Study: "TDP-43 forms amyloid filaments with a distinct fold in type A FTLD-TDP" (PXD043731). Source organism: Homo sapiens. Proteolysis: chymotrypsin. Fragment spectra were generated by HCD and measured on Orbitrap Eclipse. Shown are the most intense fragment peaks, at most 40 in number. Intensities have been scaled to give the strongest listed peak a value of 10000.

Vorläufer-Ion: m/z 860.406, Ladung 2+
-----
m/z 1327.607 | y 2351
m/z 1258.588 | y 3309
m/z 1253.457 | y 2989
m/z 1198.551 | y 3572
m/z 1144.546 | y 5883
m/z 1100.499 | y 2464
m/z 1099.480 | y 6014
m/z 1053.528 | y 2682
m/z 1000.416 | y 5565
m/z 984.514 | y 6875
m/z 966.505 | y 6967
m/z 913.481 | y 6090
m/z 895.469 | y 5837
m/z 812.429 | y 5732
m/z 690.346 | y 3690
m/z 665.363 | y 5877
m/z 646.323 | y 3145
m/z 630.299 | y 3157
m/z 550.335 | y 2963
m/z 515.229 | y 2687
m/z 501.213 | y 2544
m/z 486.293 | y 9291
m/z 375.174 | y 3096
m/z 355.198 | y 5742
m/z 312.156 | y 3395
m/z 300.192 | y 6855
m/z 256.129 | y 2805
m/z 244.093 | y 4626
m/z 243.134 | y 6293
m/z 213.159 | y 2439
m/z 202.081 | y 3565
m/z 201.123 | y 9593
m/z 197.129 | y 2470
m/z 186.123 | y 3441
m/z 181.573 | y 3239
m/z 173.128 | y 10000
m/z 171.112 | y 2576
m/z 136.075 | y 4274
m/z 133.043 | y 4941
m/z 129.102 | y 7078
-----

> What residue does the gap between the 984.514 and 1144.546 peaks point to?
Observed difference: 160.032. Matching residue: cysteine (C) with carbamidomethylation. Residue mass: 160.031.

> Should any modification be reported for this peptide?
Yes; carbamidomethylation on C10.

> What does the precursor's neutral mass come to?
1718.797 Da, obtained as 2 × (m/z − 1.00728).

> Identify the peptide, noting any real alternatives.
TVVIHDFTAC[+57.0215]NSNEL
P(correct): 0.99
Other possibilities: -

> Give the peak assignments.
immonium C(cam) (133.043), a2 (173.128), b2 (201.123), int. NS (202.081), int. VI (213.159), y2-H2O (243.134), int. NE (244.093), b3 (300.192), int. HDFT (501.213), b5 (550.335), b6 (665.363), b7 (812.429), b8-H2O (895.469), b8 (913.481), b9-H2O (966.505), b9 (984.514), b10 (1144.546), b11 (1258.588), b12-H2O (1327.607)

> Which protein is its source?
Triple functional domain protein (TRIO, O75962), residues 1661 to 1675.

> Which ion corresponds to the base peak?
The signal at m/z 173.128 is annotated a2: the first 2 residues (TV), charge 1+, minus CO.

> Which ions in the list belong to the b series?
b2, b3, b5, b6, b7, b8, b9, b10 and b11.